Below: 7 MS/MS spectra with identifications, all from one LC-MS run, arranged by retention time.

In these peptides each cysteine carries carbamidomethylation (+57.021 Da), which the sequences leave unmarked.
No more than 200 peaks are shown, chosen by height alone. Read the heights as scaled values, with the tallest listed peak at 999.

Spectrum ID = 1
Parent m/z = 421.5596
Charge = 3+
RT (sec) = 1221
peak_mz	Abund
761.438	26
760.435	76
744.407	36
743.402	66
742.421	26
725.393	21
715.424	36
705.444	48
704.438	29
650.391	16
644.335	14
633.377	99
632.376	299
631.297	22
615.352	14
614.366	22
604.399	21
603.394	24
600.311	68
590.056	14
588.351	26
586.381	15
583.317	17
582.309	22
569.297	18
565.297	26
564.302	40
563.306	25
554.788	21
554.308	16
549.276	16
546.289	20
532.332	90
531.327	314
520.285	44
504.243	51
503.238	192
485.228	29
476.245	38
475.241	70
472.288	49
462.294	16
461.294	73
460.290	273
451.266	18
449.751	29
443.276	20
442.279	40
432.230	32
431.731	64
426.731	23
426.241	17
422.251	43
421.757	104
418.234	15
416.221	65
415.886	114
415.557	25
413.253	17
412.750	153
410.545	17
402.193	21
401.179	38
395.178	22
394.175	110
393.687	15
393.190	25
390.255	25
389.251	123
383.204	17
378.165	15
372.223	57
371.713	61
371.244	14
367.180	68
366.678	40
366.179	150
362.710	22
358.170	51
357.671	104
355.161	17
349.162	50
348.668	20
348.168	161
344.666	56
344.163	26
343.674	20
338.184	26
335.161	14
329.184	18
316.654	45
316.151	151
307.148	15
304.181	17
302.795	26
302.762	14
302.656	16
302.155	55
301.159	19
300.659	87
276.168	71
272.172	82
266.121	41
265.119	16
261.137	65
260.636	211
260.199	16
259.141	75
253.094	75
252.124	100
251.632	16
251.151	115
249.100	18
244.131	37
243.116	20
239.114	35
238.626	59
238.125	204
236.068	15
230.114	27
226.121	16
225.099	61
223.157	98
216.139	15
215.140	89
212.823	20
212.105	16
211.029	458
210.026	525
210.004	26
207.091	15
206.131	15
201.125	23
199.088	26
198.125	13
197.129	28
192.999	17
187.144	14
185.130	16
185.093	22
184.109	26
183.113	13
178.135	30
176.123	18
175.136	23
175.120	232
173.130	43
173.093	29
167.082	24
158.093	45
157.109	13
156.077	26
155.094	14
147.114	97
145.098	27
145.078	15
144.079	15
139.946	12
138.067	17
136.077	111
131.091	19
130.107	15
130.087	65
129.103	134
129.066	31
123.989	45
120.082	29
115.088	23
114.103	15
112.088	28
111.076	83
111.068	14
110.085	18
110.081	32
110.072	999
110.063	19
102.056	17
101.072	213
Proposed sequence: HLDHQTAALTR
Estimated confidence: 99%
Source protein: Fractalkine (Cx3cl1, O55145); Location: 88-98; Species: Rattus norvegicus; Observed mass: 1261.657 Da
Interpreted peaks: 175.120 y(1) | 276.168 y(2) | 389.251 y(3) | 460.290 y(4) | 531.327 y(5) | 632.376 y(6) | 760.435 y(7) | 563.306 y(10)²⁺ | 251.151 b(2) | 366.179 b(3) | 503.238 b(4) | 252.124 b(4)²⁺ | 631.297 b(5) | 316.151 b(5)²⁺ | 402.193 b(7)²⁺ | 157.109 y(1)-H2O | 158.093 y(1)-NH3 | 259.141 y(2)-NH3 | 371.244 y(3)-H2O | 372.223 y(3)-NH3 | 442.279 y(4)-H2O | 614.366 y(6)-H2O | 615.352 y(6)-NH3 | 742.421 y(7)-H2O | 743.402 y(7)-NH3 | 371.713 y(7)-H2O²⁺ | 554.788 y(10)-NH3²⁺ | 348.168 b(3)-H2O | 485.228 b(4)-H2O | 243.116 b(4)-H2O²⁺ | 307.148 b(5)-H2O²⁺ | 357.671 b(6)-H2O²⁺ | 393.190 b(7)-H2O²⁺ | 223.157 a(2) | 338.184 a(3) | 475.241 a(4) | 415.557 parent-H2O³⁺ | 415.886 parent-NH3³⁺ | 145.098 internal TA-CO | 173.093 internal TA | 185.130 internal AL | 187.144 internal LT-CO | 197.129 internal LT-H2O | 212.105 internal QT-H2O | 215.140 internal LT | 225.099 internal DH-CO | 226.121 internal TAA-H2O | 230.114 internal QT | 244.131 internal TAA | 253.094 internal DH | 101.072 Q immonium | 110.072 H immonium | 112.088 R-NH3 immonium | 176.123 y(1) M+1 | 316.654 b(5)²⁺ M+1 | 358.170 b(6)-H2O²⁺ M+1 | 367.180 b(3) M+1 | 390.255 y(3) M+1 | 416.221 parent-NH3³⁺ M+1 | 461.294 y(4) M+1 | 462.294 y(4) M+2 | 476.245 a(4) M+1 | 504.243 b(4) M+1 | 532.332 y(5) M+1 | 633.377 y(6) M+1 | 744.407 y(7)-NH3 M+1 | 761.438 y(7) M+1

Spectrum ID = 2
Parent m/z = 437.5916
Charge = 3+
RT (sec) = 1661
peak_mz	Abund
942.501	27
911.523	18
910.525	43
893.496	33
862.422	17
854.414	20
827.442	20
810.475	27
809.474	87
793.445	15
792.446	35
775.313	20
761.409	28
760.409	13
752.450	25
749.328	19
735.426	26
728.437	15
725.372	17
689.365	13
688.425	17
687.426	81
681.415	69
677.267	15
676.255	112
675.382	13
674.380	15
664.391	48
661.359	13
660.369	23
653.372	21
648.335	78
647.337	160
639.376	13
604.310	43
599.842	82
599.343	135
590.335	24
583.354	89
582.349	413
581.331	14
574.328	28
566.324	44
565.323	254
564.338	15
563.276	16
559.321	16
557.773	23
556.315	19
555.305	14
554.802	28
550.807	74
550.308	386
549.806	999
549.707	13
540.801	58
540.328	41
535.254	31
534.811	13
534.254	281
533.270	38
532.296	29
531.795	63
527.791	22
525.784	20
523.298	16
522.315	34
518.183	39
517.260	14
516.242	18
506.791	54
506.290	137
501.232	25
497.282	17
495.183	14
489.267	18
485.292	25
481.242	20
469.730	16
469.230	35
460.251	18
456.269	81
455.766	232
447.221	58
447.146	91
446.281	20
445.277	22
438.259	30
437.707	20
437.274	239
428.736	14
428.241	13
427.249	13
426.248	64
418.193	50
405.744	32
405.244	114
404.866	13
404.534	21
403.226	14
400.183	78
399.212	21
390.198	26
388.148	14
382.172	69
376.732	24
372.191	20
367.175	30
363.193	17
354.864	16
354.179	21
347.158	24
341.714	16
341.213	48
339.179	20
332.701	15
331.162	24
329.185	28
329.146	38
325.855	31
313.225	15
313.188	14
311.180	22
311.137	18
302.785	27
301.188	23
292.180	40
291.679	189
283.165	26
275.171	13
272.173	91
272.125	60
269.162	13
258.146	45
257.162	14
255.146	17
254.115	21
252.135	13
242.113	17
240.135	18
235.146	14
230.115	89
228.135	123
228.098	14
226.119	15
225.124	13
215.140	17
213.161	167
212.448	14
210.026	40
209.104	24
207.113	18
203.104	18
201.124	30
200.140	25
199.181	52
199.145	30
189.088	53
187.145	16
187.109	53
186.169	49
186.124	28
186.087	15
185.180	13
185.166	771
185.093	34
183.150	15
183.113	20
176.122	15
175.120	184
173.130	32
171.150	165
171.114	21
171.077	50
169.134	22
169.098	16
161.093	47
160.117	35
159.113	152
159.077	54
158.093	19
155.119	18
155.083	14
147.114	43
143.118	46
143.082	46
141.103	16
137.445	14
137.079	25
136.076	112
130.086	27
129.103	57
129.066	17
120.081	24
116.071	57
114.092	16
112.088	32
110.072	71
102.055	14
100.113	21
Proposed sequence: LVSTTGAVPGRPR
Estimated confidence: 99%
Source protein: protein-tyrosine-phosphatase (Ptprd, A0ABK0LD14); Location: 819-831; Species: Rattus norvegicus; Observed mass: 1309.753 Da
Interpreted peaks: 175.120 y(1) | 272.173 y(2) | 485.292 y(4) | 582.349 y(5) | 291.679 y(5)²⁺ | 681.415 y(6) | 341.213 y(6)²⁺ | 752.450 y(7) | 376.732 y(7)²⁺ | 809.474 y(8) | 405.244 y(8)²⁺ | 910.525 y(9) | 455.766 y(9)²⁺ | 506.290 y(10)²⁺ | 549.806 y(11)²⁺ | 599.343 y(12)²⁺ | 213.161 b(2) | 158.093 y(1)-NH3 | 255.146 y(2)-NH3 | 565.323 y(5)-NH3 | 283.165 y(5)-NH3²⁺ | 664.391 y(6)-NH3 | 332.701 y(6)-NH3²⁺ | 735.426 y(7)-NH3 | 792.446 y(8)-NH3 | 893.496 y(9)-NH3 | 497.282 y(10)-H2O²⁺ | 540.801 y(11)-H2O²⁺ | 590.335 y(12)-H2O²⁺ | 185.166 a(2) | 129.066 internal GA | 143.118 internal AV-CO | 155.083 internal PG | 159.077 internal TG | 159.113 internal VS-CO | 161.093 internal ST-CO | 169.098 internal VS-H2O | 171.077 internal ST-H2O | 171.114 internal AV | 185.093 internal TT-H2O | 187.109 internal VS | 189.088 internal ST | 203.104 internal TT | 228.135 internal GAV | 230.115 internal TGA | 329.185 internal TGAV | 331.162 internal TTGA | 347.158 internal STTG | 112.088 R-NH3 immonium | 160.117 internal VS-CO M+1 | 176.122 y(1) M+1 | 292.180 y(5)²⁺ M+1 | 341.714 y(6)²⁺ M+1 | 405.744 y(8)²⁺ M+1 | 456.269 y(9)²⁺ M+1 | 506.791 y(10)²⁺ M+1 | 550.308 y(11)²⁺ M+1 | 550.807 y(11)²⁺ M+2 | 566.324 y(5)-NH3 M+1 | 583.354 y(5) M+1 | 599.842 y(12)²⁺ M+1 | 793.445 y(8)-NH3 M+1 | 810.475 y(8) M+1 | 911.523 y(9) M+1

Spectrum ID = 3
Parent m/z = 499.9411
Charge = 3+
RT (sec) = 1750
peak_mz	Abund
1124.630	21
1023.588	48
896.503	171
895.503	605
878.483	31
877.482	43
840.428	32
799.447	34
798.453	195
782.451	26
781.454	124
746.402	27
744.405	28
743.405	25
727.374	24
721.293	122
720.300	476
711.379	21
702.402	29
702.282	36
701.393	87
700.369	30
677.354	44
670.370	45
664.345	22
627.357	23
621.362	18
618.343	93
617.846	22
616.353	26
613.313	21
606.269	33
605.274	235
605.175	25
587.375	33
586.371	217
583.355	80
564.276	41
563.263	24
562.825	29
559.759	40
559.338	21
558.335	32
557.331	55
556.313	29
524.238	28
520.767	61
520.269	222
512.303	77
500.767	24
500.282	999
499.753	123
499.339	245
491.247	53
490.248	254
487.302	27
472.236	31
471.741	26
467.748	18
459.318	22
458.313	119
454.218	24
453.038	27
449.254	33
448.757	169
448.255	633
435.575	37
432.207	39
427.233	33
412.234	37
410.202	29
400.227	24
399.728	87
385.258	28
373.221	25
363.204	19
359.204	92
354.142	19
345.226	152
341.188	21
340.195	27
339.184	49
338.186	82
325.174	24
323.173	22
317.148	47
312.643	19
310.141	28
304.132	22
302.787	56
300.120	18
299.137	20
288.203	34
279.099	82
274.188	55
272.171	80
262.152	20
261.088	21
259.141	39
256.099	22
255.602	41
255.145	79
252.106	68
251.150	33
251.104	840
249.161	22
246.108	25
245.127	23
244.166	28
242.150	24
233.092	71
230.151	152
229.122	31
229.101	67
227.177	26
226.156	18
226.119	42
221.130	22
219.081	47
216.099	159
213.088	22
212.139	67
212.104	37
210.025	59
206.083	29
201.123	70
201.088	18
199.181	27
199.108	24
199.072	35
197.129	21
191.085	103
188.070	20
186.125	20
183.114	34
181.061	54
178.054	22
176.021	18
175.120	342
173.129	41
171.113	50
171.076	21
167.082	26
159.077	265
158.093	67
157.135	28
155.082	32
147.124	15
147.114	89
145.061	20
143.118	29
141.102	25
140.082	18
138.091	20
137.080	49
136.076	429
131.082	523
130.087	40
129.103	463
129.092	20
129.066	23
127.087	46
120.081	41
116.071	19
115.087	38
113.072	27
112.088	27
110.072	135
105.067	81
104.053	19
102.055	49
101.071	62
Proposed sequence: SASQTKPPDGALAVR
Estimated confidence: 99%
Observed mass: 1496.801 Da
Interpreted peaks: 175.120 y(1) | 274.188 y(2) | 345.226 y(3) | 458.313 y(4) | 586.371 y(6) | 701.393 y(7) | 798.453 y(8) | 399.728 y(8)²⁺ | 895.503 y(9) | 448.255 y(9)²⁺ | 1023.588 y(10) | 512.303 y(10)²⁺ | 1124.630 y(11) | 562.825 y(11)²⁺ | 670.370 y(13)²⁺ | 159.077 b(2) | 246.108 b(3) | 700.369 b(7) | 158.093 y(1)-NH3 | 877.482 y(9)-H2O | 617.846 y(12)-H2O²⁺ | 618.343 y(12)-NH3²⁺ | 131.082 a(2) | 242.150 internal GAL | 299.137 internal SQT-H2O | 310.141 internal PPD | 317.148 internal SQT | 101.071 Q immonium | 112.088 R-NH3 immonium | 400.227 y(8)²⁺ M+1 | 448.757 y(9)²⁺ M+1 | 449.254 y(9)²⁺ M+2 | 459.318 y(4) M+1 | 587.375 y(6) M+1 | 702.402 y(7) M+1 | 878.483 y(9)-H2O M+1 | 896.503 y(9) M+1

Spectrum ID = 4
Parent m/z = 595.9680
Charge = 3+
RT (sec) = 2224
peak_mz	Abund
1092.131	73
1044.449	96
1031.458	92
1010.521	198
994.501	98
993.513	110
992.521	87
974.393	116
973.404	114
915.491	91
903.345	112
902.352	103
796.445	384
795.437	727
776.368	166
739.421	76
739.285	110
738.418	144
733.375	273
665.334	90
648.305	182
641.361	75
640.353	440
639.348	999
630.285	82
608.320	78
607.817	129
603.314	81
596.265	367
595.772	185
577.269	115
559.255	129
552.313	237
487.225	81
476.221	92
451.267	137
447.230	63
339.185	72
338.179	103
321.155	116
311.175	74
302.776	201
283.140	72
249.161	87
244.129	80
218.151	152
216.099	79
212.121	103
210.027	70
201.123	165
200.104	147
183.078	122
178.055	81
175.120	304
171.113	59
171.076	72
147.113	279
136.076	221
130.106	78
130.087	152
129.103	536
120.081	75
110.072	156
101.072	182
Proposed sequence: KDTMTAQNTGVSTLYR
Estimated confidence: 99%
Observed mass: 1784.882 Da
Interpreted peaks: 175.120 y(1) | 338.179 y(2) | 451.267 y(3) | 552.313 y(4) | 639.348 y(5) | 738.418 y(6) | 795.437 y(7) | 1010.521 y(9) | 244.129 b(2) | 476.221 b(4) | 577.269 b(5) | 648.305 b(6) | 776.368 b(7) | 321.155 y(2)-NH3 | 311.175 y(5)-H2O²⁺ | 992.521 y(9)-H2O | 993.513 y(9)-NH3 | 559.255 b(5)-H2O | 630.285 b(6)-H2O | 487.225 b(9)-H2O²⁺ | 1031.458 b(10)-NH3 | 200.104 internal AQ | 216.099 internal NT | 101.072 Q immonium | 136.076 Y immonium | 640.353 y(5) M+1 | 641.361 y(5) M+2 | 739.421 y(6) M+1 | 796.445 y(7) M+1

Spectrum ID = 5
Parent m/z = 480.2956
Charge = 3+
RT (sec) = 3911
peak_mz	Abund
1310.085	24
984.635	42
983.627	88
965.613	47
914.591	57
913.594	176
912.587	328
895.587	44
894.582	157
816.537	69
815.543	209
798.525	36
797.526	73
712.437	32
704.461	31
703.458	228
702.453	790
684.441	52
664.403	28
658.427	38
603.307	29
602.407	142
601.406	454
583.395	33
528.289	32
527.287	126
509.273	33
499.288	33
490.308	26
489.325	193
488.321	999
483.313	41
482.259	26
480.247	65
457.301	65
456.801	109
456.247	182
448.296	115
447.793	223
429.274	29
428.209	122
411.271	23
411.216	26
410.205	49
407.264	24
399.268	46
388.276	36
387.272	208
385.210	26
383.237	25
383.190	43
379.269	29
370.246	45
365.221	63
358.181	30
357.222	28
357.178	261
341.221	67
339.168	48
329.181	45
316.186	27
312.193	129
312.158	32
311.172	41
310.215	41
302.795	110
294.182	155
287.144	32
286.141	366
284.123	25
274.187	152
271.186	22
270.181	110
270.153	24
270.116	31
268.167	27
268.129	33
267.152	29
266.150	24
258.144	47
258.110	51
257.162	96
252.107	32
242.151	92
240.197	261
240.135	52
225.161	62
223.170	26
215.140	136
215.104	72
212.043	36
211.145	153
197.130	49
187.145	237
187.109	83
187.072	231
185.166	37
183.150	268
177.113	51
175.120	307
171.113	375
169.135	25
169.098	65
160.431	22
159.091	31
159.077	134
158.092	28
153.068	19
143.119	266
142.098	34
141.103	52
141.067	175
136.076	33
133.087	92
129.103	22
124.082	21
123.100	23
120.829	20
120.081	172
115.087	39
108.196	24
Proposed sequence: ADVAVAPLTITLVR
Estimated confidence: 99%
Observed mass: 1437.865 Da
Interpreted peaks: 175.120 y(1) | 274.187 y(2) | 387.272 y(3) | 488.321 y(4) | 601.406 y(5) | 702.453 y(6) | 815.543 y(7) | 912.587 y(8) | 456.801 y(8)²⁺ | 983.627 y(9) | 187.072 b(2) | 286.141 b(3) | 357.178 b(4) | 456.247 b(5) | 527.287 b(6) | 158.092 y(1)-NH3 | 257.162 y(2)-NH3 | 370.246 y(3)-NH3 | 583.395 y(5)-H2O | 684.441 y(6)-H2O | 797.526 y(7)-H2O | 399.268 y(7)-H2O²⁺ | 894.582 y(8)-H2O | 447.793 y(8)-H2O²⁺ | 965.613 y(9)-H2O | 483.313 y(9)-H2O²⁺ | 268.129 b(3)-H2O | 339.168 b(4)-H2O | 509.273 b(6)-H2O | 159.077 a(2) | 258.144 a(3) | 329.181 a(4) | 499.288 a(6) | 141.103 internal AP-CO | 143.119 internal VA-CO | 169.098 internal AP | 171.113 internal VA | 183.150 internal PL-CO | 187.109 internal DV-CO | 187.145 internal LT-CO | 197.130 internal LT-H2O | 211.145 internal PL | 215.104 internal DV | 215.140 internal LT | 242.151 internal AVA | 268.167 internal VAP | 270.181 internal VAV | 294.182 internal PLT-H2O | 312.193 internal PLT | 316.186 internal TIT | 341.221 internal VAVA | 385.210 internal DVAV | 429.274 internal LTIT | 271.186 internal VAV M+1 | 287.144 b(3) M+1 | 358.181 b(4) M+1 | 388.276 y(3) M+1 | 448.296 y(8)-H2O²⁺ M+1 | 457.301 y(8)²⁺ M+1 | 489.325 y(4) M+1 | 528.289 b(6) M+1 | 602.407 y(5) M+1 | 703.458 y(6) M+1 | 704.461 y(6) M+2 | 798.525 y(7)-H2O M+1 | 895.587 y(8)-H2O M+1 | 913.594 y(8) M+1 | 914.591 y(8) M+2 | 984.635 y(9) M+1

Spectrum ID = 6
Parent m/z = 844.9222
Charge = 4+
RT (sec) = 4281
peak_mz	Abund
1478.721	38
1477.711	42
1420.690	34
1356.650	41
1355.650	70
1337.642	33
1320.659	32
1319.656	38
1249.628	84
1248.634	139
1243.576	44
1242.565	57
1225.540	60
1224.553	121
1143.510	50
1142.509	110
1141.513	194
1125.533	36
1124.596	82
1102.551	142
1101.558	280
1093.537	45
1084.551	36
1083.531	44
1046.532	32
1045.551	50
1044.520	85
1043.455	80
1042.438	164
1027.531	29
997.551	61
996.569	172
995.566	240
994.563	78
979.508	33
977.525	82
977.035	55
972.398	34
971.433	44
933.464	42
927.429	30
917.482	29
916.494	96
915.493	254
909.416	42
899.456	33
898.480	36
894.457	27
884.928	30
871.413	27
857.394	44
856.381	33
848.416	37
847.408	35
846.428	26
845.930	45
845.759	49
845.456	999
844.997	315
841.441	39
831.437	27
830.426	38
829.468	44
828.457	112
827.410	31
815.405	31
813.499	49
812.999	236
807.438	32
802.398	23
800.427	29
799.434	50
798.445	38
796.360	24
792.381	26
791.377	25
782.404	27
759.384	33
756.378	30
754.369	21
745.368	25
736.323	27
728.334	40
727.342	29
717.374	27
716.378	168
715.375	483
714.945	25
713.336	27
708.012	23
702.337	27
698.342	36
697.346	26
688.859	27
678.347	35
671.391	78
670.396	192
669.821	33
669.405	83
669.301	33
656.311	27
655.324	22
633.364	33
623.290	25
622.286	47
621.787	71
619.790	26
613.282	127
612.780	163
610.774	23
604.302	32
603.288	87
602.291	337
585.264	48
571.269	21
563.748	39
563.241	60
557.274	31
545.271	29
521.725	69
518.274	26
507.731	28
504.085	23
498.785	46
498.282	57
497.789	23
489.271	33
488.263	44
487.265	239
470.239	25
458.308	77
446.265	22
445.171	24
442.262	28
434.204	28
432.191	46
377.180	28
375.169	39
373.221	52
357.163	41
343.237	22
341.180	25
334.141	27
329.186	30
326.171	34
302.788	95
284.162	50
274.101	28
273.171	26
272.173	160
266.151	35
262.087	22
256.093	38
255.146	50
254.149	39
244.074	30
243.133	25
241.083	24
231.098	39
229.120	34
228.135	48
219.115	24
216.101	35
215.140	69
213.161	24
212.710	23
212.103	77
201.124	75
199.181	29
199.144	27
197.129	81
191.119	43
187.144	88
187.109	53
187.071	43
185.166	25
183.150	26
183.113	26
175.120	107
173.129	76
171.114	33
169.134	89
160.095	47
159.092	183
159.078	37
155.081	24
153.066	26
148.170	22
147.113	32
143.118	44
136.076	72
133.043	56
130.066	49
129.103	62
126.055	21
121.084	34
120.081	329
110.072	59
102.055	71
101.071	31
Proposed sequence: VSETSSHQDAVTICTLGIGTAFGESILDNTPR
Estimated confidence: 90%
Observed mass: 3375.660 Da
Interpreted peaks: 175.120 y(1) | 272.173 y(2) | 373.221 y(3) | 487.265 y(4) | 602.291 y(5) | 715.375 y(6) | 828.457 y(7) | 915.493 y(8) | 1044.520 y(9) | 1101.558 y(10) | 1248.634 y(11) | 1319.656 y(12) | 1420.690 y(13) | 1477.711 y(14) | 187.109 b(2) | 728.334 b(7) | 856.381 b(8) | 1042.438 b(10) | 521.725 b(10)²⁺ | 1141.513 b(11) | 571.269 b(11)²⁺ | 1242.565 b(12) | 621.787 b(12)²⁺ | 1355.650 b(13) | 255.146 y(2)-NH3 | 470.239 y(4)-NH3 | 585.264 y(5)-NH3 | 698.342 y(6)-NH3 | 898.480 y(8)-NH3 | 1083.531 y(10)-H2O | 702.337 y(13)-NH3²⁺ | 815.405 y(16)-H2O²⁺ | 1224.553 b(12)-H2O | 1225.540 b(12)-NH3 | 612.780 b(12)-H2O²⁺ | 1337.642 b(13)-H2O | 669.821 b(13)-NH3²⁺ | 884.928 b(17)-H2O²⁺ | 143.118 internal AV-CO | 159.078 internal GT | 171.114 internal AV | 173.129 internal VT-CO | 183.113 internal VT-H2O | 187.071 internal DA | 187.144 internal TI-CO | 191.119 internal AF-CO | 197.129 internal TI-H2O | 201.124 internal VT | 215.140 internal TI | 219.115 internal AF | 228.135 internal GIG | 229.120 internal LD | 231.098 internal ET | 244.074 internal CT-H2O | 262.087 internal CT | 334.141 internal FGE | 357.163 internal TIC-H2O | 375.169 internal TIC | 377.180 internal GTAF | 432.191 internal CTLG | 101.071 Q immonium | 102.055 E immonium | 110.072 H immonium | 120.081 F immonium | 133.043 C(cam) immonium | 121.084 F immonium M+1 | 488.263 y(4) M+1 | 613.282 b(12)-H2O²⁺ M+1 | 622.286 b(12)²⁺ M+1 | 716.378 y(6) M+1 | 829.468 y(7) M+1 | 916.494 y(8) M+1 | 1142.509 b(11) M+1 | 1143.510 b(11) M+2 | 1243.576 b(12) M+1 | 1249.628 y(11) M+1 | 1320.659 y(12) M+1 | 1356.650 b(13) M+1 | 1478.721 y(14) M+1

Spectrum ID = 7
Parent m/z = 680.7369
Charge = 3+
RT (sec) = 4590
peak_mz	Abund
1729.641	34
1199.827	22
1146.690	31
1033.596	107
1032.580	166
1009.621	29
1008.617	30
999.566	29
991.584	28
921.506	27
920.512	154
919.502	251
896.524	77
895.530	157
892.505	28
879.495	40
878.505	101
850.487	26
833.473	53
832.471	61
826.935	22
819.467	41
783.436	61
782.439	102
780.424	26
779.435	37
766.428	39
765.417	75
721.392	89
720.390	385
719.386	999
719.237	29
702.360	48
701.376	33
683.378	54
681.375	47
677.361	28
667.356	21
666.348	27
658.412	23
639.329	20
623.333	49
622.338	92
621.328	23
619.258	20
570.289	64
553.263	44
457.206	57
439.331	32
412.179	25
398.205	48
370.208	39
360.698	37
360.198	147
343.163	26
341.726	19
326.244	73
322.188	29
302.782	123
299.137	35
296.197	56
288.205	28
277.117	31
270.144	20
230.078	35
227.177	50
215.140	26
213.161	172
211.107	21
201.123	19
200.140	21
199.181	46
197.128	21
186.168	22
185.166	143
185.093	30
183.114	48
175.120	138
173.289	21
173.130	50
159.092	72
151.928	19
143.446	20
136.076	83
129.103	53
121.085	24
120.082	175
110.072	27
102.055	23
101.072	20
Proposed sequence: VLILNDNLLLSLPSNVFR
Estimated confidence: 99%
Observed mass: 2039.189 Da
Interpreted peaks: 175.120 y(1) | 322.188 y(2) | 622.338 y(5) | 719.386 y(6) | 360.198 y(6)²⁺ | 832.471 y(7) | 919.502 y(8) | 1032.580 y(9) | 213.161 b(2) | 326.244 b(3) | 439.331 b(4) | 782.439 b(7) | 895.530 b(8) | 1008.617 b(9) | 701.376 y(6)-H2O | 702.360 y(6)-NH3 | 765.417 b(7)-NH3 | 878.505 b(8)-NH3 | 991.584 b(9)-NH3 | 185.166 a(2) | 173.130 internal LS-CO | 183.114 internal LS-H2O | 185.093 internal PS | 199.181 internal LI-CO | 201.123 internal LS | 227.177 internal LI | 230.078 internal ND | 299.137 internal PSN | 343.163 internal LND | 398.205 internal PSNV | 457.206 internal LNDN | 120.082 F immonium | 121.085 F immonium M+1 | 186.168 a(2) M+1 | 360.698 y(6)²⁺ M+1 | 720.390 y(6) M+1 | 721.392 y(6) M+2 | 783.436 b(7) M+1 | 833.473 y(7) M+1 | 920.512 y(8) M+1 | 1009.621 b(9) M+1

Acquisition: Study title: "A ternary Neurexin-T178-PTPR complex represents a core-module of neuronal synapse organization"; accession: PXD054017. The study's record names Mus musculus and Rattus norvegicus. Digestion: trypsin. Fragment ions were generated by HCD.